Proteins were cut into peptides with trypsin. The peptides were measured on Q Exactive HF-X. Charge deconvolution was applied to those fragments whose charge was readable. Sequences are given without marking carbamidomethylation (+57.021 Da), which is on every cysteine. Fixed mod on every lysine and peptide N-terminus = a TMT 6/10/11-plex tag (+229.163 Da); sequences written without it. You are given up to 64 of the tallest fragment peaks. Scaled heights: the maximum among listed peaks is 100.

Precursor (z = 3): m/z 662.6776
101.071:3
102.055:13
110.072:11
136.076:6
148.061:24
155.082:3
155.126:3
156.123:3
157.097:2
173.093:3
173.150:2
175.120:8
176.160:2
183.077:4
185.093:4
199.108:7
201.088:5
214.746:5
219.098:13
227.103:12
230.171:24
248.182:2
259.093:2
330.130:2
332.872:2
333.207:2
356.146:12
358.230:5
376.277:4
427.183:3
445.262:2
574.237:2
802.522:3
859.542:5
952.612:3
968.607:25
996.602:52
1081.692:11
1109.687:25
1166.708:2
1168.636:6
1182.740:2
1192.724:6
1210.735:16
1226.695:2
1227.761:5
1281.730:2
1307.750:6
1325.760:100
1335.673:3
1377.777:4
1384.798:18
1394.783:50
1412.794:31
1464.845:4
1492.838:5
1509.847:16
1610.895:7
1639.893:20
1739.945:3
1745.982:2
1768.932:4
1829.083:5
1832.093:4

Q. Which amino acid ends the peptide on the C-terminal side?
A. Glutamate, written E.

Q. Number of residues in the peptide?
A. Number of residues: 14.

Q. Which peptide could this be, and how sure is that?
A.
1. QSKGHLTDSPEEAE - confident

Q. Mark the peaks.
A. 101.071 = imm Q, 102.055 = imm E, 110.072 = imm H, 148.061 = y1, 157.097 = int. SP-CO, 185.093 = int. SP, 199.108 = int. PE-CO, 201.088 = y2-H2O, 219.098 = y2, 227.103 = int. PE, 230.171 = whole tag, 259.093 = int. EE, 330.130 = y3-H2O, 356.146 = int. PEE, 358.230 = b1, 427.183 = int. PEEA, 445.262 = b2, 574.237 = y5, 802.522 = b3, 859.542 = b4, 968.607 = a5, 996.602 = b5, 1081.692 = a6, 1109.687 = b6, 1182.740 = a7, 1192.724 = b7-H2O, 1210.735 = b7, 1307.750 = b8-H2O, 1325.760 = b8, 1384.798 = a9, 1394.783 = b9-H2O, 1412.794 = b9, 1509.847 = b10

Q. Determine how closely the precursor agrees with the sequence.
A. Error +0.1 ppm vs. calculated m/z 662.6775.

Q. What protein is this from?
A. Testis development-related protein (TDRP, Q86YL5), residues 172 to 185.